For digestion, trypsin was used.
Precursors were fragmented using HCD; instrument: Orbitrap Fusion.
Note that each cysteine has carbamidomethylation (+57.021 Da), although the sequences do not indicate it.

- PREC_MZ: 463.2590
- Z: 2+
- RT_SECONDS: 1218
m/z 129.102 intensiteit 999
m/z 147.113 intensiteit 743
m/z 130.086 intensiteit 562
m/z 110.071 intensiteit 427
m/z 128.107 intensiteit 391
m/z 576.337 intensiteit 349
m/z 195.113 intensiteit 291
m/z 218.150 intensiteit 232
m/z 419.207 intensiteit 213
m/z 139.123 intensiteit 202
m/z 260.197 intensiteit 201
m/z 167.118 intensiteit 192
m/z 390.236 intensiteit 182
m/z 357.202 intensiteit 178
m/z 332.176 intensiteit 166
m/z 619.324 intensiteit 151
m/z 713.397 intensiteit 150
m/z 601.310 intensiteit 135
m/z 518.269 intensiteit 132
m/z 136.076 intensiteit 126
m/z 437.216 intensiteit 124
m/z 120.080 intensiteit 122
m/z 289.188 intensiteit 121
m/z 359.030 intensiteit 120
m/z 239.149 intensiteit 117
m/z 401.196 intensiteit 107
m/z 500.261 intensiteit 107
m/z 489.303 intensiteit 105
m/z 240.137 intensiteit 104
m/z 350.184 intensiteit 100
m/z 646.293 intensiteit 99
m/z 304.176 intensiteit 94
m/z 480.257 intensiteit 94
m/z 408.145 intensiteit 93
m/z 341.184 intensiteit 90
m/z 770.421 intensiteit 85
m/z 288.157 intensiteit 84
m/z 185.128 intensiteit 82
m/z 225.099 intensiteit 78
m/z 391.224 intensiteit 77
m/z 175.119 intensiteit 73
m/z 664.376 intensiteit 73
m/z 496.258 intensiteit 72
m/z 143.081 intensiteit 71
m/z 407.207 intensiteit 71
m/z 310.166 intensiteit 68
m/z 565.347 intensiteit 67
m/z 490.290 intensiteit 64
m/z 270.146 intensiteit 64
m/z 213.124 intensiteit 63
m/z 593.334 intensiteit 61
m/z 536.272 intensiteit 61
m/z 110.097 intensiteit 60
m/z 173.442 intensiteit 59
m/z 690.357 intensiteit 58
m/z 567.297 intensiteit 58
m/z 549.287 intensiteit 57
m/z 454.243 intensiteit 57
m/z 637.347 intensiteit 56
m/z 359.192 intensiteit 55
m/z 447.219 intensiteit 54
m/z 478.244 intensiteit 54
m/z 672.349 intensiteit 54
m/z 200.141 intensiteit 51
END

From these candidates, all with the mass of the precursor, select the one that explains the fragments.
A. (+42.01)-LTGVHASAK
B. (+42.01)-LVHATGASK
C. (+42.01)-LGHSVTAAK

(+42.01)-LGHSVTAAK, labeled C.

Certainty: 90%
Peak assignments:
mz,ion
147.11,y1
218.15,y2
289.19,y3
390.24,y4
489.30,y5
576.34,y6
713.40,y7
357.20,y7^2+
770.42,y8
213.12,b2
350.18,b3
437.22,b4
129.10,y1-18
130.09,y1-17
200.14,y2-18
195.11,b2-18
332.18,b3-18
419.21,b4-18
518.27,b5-18
619.32,b6-18
310.17,b6-18^2+
690.36,b7-18
128.11,a1
185.13,a2
143.08,int. AA
225.10,int. HS
270.15,int. SVT-18
288.16,int. SVT
359.19,int. SVTA
110.07,immonium H